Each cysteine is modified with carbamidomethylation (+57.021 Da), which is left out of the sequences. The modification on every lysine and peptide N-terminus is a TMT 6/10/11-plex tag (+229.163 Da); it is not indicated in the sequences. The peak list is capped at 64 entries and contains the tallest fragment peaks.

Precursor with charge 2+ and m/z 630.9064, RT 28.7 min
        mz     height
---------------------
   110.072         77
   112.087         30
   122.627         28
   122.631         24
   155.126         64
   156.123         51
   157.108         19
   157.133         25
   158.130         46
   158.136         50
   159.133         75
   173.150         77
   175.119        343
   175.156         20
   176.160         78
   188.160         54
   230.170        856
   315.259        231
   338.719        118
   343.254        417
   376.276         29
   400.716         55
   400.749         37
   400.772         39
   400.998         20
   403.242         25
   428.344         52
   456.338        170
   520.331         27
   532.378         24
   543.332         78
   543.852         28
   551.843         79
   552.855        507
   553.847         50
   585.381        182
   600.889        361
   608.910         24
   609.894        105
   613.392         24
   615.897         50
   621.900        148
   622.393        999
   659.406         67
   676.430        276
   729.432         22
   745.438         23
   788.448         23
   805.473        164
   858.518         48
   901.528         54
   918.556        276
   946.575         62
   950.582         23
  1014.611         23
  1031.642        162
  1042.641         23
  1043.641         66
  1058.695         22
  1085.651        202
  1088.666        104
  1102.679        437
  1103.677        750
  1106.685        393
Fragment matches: y1 +R (175.12), y2 +K (532.38), y4 +GS (676.43), y4++ (338.72), y5 +E (805.47), y5++ (403.24), y6 +I (918.56), b1 +L (343.25), b2 +I (456.34), b3 +E (585.38), b5 +GS (729.43), b6++ +K (543.85), y1-H2O (157.11), y4-NH3 (659.41), y5-NH3 (788.45), y6-NH3 (901.53), a1 (315.26), a2 (428.34), p-H2O++ (621.90), p-NH3++ (622.39), imm. R-NH3 (112.09), whole tag (230.17)
Call: LIEGSKR (confidence 85%)
Formula: C50[13C]8H103N13[15N]2O15 | Monoisotopic mass: 1259.7967 Da | Mass error: +1.2 ppm | Explained intensity: 50% | Bond coverage: 5 of 6 | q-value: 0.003 | Residues the ladder does not order: G4-S5

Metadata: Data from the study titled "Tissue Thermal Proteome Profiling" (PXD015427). In terms of species, the sample is from Rattus norvegicus. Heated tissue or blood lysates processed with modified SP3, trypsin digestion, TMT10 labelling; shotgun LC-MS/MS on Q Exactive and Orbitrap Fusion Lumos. The protein sample was treated with trypsin for digestion. Note that fragmentation was by HCD.